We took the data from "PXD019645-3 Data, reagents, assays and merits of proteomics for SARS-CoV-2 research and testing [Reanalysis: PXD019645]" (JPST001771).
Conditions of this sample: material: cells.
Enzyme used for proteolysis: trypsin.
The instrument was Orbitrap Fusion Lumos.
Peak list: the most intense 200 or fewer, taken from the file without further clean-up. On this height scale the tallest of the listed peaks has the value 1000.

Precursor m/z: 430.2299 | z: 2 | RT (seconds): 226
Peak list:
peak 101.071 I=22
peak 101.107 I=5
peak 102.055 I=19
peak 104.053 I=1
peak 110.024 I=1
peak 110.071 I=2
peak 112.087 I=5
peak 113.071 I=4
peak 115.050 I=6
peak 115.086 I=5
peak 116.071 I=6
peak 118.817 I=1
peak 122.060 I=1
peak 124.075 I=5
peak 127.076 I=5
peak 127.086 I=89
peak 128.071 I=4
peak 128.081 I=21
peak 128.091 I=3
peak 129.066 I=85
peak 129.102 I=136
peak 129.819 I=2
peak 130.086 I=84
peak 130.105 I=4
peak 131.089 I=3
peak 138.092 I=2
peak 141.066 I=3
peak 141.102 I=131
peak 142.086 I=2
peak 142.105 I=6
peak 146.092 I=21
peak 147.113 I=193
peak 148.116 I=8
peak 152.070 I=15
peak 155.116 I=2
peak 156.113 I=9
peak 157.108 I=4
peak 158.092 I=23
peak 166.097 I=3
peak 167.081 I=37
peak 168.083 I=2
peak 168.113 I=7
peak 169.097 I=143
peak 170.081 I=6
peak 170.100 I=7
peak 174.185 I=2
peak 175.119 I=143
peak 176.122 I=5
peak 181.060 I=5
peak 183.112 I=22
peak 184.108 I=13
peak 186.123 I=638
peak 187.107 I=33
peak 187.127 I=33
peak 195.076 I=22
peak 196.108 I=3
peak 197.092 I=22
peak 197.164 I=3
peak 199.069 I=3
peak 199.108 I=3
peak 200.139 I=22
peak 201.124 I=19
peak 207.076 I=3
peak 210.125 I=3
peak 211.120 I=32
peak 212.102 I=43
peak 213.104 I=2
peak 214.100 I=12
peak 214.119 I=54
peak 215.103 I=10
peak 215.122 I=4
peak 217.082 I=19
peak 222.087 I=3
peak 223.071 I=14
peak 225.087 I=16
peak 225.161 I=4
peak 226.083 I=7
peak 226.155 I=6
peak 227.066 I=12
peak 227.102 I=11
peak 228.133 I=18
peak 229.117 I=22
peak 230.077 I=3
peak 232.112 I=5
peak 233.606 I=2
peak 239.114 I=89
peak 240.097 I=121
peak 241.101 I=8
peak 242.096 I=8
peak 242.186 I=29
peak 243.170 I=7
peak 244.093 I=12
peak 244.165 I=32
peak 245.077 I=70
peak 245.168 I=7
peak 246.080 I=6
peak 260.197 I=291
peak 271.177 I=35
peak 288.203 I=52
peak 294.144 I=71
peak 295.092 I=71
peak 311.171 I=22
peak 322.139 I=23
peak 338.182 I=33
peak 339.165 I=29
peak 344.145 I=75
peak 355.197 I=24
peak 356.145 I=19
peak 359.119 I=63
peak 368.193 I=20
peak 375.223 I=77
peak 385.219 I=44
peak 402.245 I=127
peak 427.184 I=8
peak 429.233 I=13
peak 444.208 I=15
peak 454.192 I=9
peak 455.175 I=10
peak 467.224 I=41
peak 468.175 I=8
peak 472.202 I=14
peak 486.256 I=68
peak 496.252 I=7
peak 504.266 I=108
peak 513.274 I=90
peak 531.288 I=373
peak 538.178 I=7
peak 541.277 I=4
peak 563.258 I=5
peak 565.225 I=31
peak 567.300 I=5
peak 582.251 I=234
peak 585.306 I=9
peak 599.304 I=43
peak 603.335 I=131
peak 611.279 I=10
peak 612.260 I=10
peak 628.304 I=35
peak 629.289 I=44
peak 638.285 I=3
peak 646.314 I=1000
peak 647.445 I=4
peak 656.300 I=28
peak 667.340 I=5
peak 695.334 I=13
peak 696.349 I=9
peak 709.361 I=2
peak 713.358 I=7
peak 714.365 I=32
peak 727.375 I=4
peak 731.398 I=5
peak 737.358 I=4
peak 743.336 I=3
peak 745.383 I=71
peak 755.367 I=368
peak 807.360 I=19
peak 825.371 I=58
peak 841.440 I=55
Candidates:
1) QQVEDLK (confidence 99%)
Chemical formula: C36H62N10O14
Share of listed intensity explained: 27%
Backbone bonds with an ion: 6 of 6
Precursor neutral mass: 858.445 Da
Residues the ladder does not order: none
Peak annotations: y1 = 147.113; y2 = 260.197; y3 = 375.223; y4 = 504.266; y5 = 603.335; y6 = 731.398; y1-H2O = 129.102; y1-NH3 = 130.086; y2-H2O = 242.186; y2-NH3 = 243.170; y4-H2O = 486.256; y6-NH3 = 714.365; b2-H2O = 239.114; b2-NH3 = 240.097; b3-H2O = 338.182; b3-NH3 = 339.165; b4-H2O = 467.224; b5-H2O = 582.251; b6-H2O = 695.334; a1 = 101.071; VED internal = 344.145; QVED internal = 472.202; imm K = 101.107; imm E = 102.055; y1-H2O M+1 = 130.105; y1-NH3 M+1 = 131.089; y1 M+1 = 148.116; b2-NH3 M+1 = 241.101